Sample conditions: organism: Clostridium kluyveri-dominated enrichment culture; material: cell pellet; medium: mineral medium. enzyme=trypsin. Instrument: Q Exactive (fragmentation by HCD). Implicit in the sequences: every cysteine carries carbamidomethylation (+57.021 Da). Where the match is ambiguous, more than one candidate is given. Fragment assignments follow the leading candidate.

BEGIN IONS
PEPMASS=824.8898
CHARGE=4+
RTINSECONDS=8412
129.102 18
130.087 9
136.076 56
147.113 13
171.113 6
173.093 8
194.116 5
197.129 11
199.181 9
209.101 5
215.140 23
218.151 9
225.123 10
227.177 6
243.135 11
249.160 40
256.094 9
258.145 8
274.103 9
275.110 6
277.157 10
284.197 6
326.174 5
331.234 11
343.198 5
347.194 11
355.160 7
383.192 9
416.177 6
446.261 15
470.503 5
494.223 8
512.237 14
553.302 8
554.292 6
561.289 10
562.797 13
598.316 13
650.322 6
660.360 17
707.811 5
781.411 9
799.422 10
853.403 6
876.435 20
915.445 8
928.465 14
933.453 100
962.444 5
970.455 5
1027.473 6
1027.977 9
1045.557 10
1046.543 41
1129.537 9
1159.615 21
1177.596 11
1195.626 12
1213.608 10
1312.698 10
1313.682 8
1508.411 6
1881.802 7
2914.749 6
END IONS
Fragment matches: {"imm. Y": 136.076, "y(10)": 1046.543, "a(2)": 249.160, "y(8)": 876.435, "y(1)-18": 129.102, "y(1)": 147.113, "y(3)": 347.194, "y(11)": 1177.596, "b(2)": 277.157, "y(1)-17": 130.087, "y(18)^2": 1027.977, "b(10)": 1129.537, "y(2)-18": 258.145, "b(15)^2": 853.403, "internal-GLI": 284.197, "y(17)^2": 970.455, "internal-GITA": 343.198}
Best match: IYDAMLHDGLIDSFNNYHMGITAEN(+0.98)IAEK
Assignment confidence: moderate
Could also be: IYDAMLHDGLIDSFNNYHMIGTAEN(+0.98)IAEK - very weak
Two adjacent residues could be the other way round.